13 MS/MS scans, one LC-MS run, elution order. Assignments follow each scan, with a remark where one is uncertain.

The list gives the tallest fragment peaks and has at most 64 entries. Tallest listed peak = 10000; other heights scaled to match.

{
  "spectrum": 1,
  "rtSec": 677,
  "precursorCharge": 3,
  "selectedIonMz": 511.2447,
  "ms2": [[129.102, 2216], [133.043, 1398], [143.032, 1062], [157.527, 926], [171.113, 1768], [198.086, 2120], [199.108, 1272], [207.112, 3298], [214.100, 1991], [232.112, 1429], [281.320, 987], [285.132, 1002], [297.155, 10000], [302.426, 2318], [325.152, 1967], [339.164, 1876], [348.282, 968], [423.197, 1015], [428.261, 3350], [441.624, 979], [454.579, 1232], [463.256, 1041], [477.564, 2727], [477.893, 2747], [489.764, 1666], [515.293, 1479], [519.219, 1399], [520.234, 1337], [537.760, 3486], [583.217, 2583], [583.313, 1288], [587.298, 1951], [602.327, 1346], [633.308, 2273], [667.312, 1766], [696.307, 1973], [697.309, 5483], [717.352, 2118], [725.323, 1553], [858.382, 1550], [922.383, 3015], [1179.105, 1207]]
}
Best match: TPC[+57.0215]VGDK[+57.0215]DSSPGVR (0.70) or TPC[+57.0215]VGD[+57.0215]KDSSPGVR (0.05)
Observed mass: 1530.712 Da
Ions assigned (first sequence):
m/z 133.043: imm C(cam)
m/z 171.113: a2
m/z 199.108: b2
m/z 428.261: y4
m/z 477.564: y13^3
m/z 477.893: y13^3 isotope
m/z 515.293: y5
m/z 537.760: y10^2
m/z 587.298: y11^2
m/z 602.327: y6
m/z 667.312: y12^2
m/z 717.352: y7

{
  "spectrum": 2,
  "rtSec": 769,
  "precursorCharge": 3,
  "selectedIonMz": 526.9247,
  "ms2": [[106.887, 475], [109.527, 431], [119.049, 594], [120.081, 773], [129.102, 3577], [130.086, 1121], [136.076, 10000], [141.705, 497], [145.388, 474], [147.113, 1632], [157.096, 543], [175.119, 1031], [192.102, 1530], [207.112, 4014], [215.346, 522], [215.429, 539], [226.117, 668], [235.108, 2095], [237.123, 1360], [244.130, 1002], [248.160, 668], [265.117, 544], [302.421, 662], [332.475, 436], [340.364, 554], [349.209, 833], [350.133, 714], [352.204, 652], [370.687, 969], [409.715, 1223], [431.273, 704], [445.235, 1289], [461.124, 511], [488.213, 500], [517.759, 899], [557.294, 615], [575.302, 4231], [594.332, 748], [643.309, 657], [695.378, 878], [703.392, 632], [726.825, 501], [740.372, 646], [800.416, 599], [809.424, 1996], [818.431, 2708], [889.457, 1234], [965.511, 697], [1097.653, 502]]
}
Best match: YTTTM[+15.9949]GVNTYK[+57.0215]AR (0.75)
Observed mass: 1577.752 Da
Ions assigned:
m/z 136.076: imm Y
m/z 175.119: y1
m/z 237.123: a2
m/z 265.117: b2
m/z 431.273: y3
m/z 594.332: y4
m/z 695.378: y5
m/z 809.424: y6
m/z 965.511: y8

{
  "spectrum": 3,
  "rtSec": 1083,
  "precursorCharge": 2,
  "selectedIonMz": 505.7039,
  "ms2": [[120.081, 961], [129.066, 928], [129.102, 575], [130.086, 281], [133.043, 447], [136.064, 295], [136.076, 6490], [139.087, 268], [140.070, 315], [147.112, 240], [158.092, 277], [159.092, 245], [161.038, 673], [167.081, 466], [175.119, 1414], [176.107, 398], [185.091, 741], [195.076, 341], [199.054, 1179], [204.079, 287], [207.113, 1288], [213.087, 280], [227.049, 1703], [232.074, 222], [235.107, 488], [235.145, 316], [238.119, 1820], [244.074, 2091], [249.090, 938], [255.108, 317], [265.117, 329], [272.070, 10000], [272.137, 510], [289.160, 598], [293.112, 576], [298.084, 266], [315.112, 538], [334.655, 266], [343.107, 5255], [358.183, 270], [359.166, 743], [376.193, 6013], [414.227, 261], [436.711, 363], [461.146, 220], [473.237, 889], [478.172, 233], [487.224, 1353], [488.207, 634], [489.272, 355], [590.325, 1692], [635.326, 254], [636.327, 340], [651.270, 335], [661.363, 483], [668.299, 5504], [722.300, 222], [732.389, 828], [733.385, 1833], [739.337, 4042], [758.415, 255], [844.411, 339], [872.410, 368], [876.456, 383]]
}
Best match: C[+57.0215]Q[-17.0265]AYESNR (0.75)
Observed mass: 1009.393 Da
Ions assigned:
m/z 133.043: a1
m/z 136.076: imm Y
m/z 158.092: y1-NH3
m/z 175.119: y1
m/z 207.113: internal AY-CO
m/z 235.107: internal AY
m/z 244.074: a2
m/z 265.117: internal YE-CO
m/z 272.070: b2
m/z 272.137: y2-NH3
m/z 289.160: y2
m/z 293.112: internal YE
m/z 315.112: a3
m/z 334.655: y5^2
m/z 343.107: b3
m/z 358.183: y3-H2O
m/z 359.166: y3-NH3
m/z 376.193: y3
m/z 487.224: y4-H2O
m/z 488.207: y4-NH3
m/z 651.270: y5-NH3
m/z 668.299: y5
m/z 739.337: y6

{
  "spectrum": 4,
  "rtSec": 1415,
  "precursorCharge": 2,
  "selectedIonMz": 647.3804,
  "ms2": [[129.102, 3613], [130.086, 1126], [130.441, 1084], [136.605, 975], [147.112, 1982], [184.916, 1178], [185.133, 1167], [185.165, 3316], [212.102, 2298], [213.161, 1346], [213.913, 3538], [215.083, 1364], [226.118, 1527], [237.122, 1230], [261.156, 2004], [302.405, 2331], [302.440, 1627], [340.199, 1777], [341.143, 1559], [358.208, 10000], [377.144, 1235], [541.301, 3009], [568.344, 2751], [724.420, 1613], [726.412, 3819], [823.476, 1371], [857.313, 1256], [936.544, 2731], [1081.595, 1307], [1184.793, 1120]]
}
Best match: LVDGK[+57.0215]GVPIPNK (0.70) or LVD[+57.0215]GKGVPIPNK (0.05)
Observed mass: 1292.746 Da
Ions assigned (first sequence):
m/z 129.102: y1-H2O
m/z 130.086: y1-NH3
m/z 147.112: y1
m/z 185.165: a2
m/z 212.102: internal PN
m/z 213.161: b2
m/z 261.156: y2
m/z 340.199: y3-H2O
m/z 358.208: y3
m/z 541.301: y10^2
m/z 568.344: y5
m/z 726.412: b7
m/z 823.476: b8
m/z 936.544: b9
m/z 1081.595: y10

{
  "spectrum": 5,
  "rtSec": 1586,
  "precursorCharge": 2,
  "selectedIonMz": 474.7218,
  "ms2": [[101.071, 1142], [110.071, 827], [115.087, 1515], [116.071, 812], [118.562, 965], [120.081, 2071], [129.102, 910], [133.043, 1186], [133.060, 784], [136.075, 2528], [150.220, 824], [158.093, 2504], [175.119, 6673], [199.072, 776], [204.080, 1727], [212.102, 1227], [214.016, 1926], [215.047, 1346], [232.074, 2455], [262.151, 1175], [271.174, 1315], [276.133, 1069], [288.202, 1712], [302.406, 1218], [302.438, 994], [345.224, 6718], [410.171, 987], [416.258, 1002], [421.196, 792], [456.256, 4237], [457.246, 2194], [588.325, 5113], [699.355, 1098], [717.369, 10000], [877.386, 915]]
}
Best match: AC[+57.0215]ENWLR (0.99)
Observed mass: 947.429 Da
Ions assigned:
m/z 133.043: imm C(cam)
m/z 158.093: y1-NH3
m/z 175.119: y1
m/z 204.080: a2
m/z 232.074: b2
m/z 271.174: y2-NH3
m/z 288.202: y2
m/z 588.325: y4
m/z 699.355: y5-H2O
m/z 717.369: y5

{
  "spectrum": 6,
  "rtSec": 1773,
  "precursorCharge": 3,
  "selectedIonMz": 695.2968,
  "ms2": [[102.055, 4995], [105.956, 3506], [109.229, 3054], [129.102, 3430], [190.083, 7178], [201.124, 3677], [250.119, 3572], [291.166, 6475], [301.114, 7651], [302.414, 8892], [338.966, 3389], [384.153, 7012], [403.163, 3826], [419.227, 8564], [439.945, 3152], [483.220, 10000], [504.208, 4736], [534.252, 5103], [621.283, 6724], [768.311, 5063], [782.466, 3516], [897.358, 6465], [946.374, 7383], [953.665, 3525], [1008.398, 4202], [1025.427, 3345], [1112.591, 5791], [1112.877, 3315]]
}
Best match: GDQTVSDNELQEM[+15.9949]SN[+0.9840]QGSK (0.95)
Observed mass: 2082.869 Da
Ions assigned:
m/z 102.055: imm E
m/z 129.102: y1-H2O
m/z 201.124: internal TV
m/z 291.166: y3
m/z 301.114: b3
m/z 384.153: b4-H2O
m/z 419.227: y4
m/z 483.220: b5-H2O
m/z 504.208: y9-H2O^2
m/z 534.252: y5
m/z 621.283: y6
m/z 897.358: y8
m/z 946.374: b9
m/z 1008.398: y9-NH3
m/z 1025.427: y9

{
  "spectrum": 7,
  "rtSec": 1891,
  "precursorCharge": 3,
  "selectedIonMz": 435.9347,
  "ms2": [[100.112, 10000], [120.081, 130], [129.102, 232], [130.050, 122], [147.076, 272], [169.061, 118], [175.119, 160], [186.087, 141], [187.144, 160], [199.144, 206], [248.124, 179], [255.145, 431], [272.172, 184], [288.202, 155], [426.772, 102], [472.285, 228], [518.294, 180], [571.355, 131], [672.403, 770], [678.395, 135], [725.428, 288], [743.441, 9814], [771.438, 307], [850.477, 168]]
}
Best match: KLTIFK[+57.0215]TELR (0.40)
Observed mass: 1304.782 Da
Ions assigned:
m/z 120.081: imm F
m/z 175.119: y1
m/z 288.202: y2
m/z 518.294: y4
m/z 850.477: y6

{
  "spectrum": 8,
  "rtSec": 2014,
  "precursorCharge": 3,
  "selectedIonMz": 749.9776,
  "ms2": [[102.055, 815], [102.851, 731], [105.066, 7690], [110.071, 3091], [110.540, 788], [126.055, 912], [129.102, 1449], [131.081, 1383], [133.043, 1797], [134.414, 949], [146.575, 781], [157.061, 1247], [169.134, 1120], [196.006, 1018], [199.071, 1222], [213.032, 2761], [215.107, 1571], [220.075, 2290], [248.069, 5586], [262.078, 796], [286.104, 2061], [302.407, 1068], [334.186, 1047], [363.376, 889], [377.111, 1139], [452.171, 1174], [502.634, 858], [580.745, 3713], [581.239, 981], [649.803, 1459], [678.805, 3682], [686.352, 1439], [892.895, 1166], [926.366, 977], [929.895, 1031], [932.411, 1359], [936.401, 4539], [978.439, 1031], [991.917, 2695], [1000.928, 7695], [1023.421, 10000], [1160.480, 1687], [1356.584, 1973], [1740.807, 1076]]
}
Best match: SC[+57.0215]ESN[-17.0265]SPFPVHPGTAEC[+57.0215]C[+57.0215]TK (0.35)
Observed mass: 2246.911 Da
Ions assigned:
m/z 102.055: imm E
m/z 110.071: imm H
m/z 129.102: y1-H2O
m/z 133.043: imm C(cam)
m/z 220.075: a2
m/z 248.069: b2
m/z 334.186: internal PVH
m/z 377.111: b3
m/z 580.745: y10^2
m/z 678.805: y12^2
m/z 892.895: y16^2
m/z 926.366: y8
m/z 936.401: y17^2
m/z 991.917: y18-H2O^2
m/z 1000.928: y18^2
m/z 1023.421: y9
m/z 1160.480: y10
m/z 1356.584: y12

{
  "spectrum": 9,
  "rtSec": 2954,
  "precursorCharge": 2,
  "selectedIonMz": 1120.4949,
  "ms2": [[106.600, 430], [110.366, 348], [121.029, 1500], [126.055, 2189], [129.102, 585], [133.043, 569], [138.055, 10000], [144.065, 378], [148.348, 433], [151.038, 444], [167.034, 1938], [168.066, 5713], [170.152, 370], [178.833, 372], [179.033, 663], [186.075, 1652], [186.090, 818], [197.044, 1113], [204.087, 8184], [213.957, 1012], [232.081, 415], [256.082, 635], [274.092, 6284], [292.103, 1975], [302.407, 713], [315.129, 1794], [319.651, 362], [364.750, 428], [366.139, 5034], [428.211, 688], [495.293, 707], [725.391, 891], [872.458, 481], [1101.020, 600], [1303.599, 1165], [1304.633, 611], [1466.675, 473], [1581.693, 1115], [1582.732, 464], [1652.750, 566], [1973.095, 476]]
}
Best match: GQELC[+57.0215]ADYSENTFTEYK[+57.0215]K (0.40)
Observed mass: 2238.975 Da
Ions assigned:
m/z 129.102: y1-H2O
m/z 133.043: imm C(cam)
m/z 186.090: b2
m/z 315.129: b3
m/z 428.211: b4
m/z 495.293: y3
m/z 725.391: y5
m/z 872.458: y6
m/z 1303.599: y10
m/z 1466.675: y11
m/z 1581.693: y12
m/z 1652.750: y13

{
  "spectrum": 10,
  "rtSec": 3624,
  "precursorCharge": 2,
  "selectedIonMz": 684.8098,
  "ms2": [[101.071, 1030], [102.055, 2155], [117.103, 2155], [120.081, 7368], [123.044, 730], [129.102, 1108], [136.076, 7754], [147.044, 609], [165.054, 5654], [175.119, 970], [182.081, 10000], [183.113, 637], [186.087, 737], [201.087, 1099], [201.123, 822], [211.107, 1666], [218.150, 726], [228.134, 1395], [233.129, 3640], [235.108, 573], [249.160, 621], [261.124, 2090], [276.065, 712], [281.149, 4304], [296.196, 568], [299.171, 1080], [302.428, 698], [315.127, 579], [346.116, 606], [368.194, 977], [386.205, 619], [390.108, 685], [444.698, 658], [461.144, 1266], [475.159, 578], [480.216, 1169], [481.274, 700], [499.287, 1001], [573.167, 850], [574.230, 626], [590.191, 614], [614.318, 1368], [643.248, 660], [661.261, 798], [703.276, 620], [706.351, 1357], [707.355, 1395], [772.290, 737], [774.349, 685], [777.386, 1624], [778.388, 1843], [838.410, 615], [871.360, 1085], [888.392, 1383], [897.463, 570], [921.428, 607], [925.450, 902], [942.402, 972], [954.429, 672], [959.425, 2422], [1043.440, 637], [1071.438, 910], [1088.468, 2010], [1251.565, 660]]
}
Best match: LGQSLDC[+57.0215]NAEVY (0.99)
Observed mass: 1367.605 Da
Ions assigned:
m/z 101.071: imm Q
m/z 102.055: imm E
m/z 136.076: imm Y
m/z 182.081: y1
m/z 281.149: y2
m/z 299.171: b3
m/z 346.116: internal C[+57.0215]NA
m/z 368.194: b4-H2O
m/z 386.205: b4
m/z 390.108: internal DC[+57.0215]N
m/z 461.144: internal DC[+57.0215]NA
m/z 475.159: internal C[+57.0215]NAE
m/z 481.274: b5-H2O
m/z 499.287: b5
m/z 614.318: b6
m/z 774.349: b7
m/z 871.360: b8-NH3
m/z 888.392: b8
m/z 942.402: b9-NH3
m/z 959.425: b9
m/z 1071.438: b10-NH3
m/z 1088.468: b10

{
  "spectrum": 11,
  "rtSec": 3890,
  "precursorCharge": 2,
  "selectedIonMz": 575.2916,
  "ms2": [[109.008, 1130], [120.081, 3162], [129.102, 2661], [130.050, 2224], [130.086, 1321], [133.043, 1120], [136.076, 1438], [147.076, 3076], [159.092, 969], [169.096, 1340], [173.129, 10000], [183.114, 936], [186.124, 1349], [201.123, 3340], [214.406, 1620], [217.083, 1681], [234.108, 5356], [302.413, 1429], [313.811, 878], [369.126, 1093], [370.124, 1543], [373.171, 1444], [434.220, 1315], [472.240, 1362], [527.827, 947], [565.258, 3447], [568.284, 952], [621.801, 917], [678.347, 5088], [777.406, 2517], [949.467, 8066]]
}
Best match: SLGN[+0.9840]VIMVC[+57.0215]R (0.95)
Observed mass: 1148.569 Da
Ions assigned:
m/z 133.043: imm C(cam)
m/z 173.129: a2
m/z 183.114: b2-H2O
m/z 201.123: b2
m/z 373.171: b4
m/z 434.220: y3
m/z 472.240: b5
m/z 565.258: y4
m/z 678.347: y5
m/z 777.406: y6
m/z 949.467: y8

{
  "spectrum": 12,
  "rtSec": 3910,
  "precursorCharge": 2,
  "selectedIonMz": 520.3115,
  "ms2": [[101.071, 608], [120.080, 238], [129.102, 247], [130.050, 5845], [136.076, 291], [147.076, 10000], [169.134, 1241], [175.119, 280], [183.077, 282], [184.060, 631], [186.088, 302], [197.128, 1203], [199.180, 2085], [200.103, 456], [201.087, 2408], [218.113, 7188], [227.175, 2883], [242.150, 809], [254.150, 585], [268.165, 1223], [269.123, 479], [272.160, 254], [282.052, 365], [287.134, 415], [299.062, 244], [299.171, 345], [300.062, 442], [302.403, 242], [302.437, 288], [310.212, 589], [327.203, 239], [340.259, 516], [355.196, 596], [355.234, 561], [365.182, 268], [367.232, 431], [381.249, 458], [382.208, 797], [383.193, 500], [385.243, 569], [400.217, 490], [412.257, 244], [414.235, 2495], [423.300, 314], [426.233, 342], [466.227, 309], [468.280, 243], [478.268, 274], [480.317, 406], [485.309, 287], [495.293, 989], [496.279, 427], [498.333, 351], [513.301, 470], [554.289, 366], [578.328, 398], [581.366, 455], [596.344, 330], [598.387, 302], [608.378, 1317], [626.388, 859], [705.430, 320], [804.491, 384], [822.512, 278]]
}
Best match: ILLQGTPVAQ (0.99)
Observed mass: 1038.608 Da
Ions assigned:
m/z 101.071: imm Q
m/z 130.050: y1-NH3
m/z 147.076: y1
m/z 169.134: internal PV-CO
m/z 186.088: internal QG
m/z 197.128: internal PV
m/z 199.180: a2
m/z 200.103: y2-H2O
m/z 201.087: y2-NH3
m/z 218.113: y2
m/z 227.175: b2
m/z 242.150: internal LQ
m/z 268.165: internal PVA
m/z 269.123: internal QGT-H2O
m/z 287.134: internal QGT
m/z 299.171: y3-H2O
m/z 340.259: b3
m/z 355.196: internal GTPV
m/z 355.234: internal LLQ
m/z 400.217: internal LQGT
m/z 412.257: internal LLQG
m/z 414.235: y4
m/z 554.289: y6-H2O
m/z 608.378: b6-H2O
m/z 626.388: b6
m/z 705.430: b7-H2O
m/z 804.491: b8-H2O
m/z 822.512: b8

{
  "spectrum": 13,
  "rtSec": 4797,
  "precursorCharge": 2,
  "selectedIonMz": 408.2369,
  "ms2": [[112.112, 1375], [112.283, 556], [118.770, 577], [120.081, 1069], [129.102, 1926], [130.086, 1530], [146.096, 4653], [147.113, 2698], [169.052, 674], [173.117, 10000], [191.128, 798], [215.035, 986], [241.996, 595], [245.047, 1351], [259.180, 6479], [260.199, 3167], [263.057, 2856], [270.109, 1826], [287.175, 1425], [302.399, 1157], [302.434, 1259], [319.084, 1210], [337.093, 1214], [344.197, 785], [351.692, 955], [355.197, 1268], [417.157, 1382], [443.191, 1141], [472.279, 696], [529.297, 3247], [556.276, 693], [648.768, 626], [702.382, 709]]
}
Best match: unidentified
Observed mass: 814.459 Da

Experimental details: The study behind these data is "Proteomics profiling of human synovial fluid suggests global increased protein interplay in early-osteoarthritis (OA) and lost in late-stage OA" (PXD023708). Biological source: Homo sapiens. Recorded for this sample: material: synovial fluid; clinical group: knee osteoarthritis. Enzymatic digestion was performed using trypsin. Setup: Q Exactive HF-X, HCD.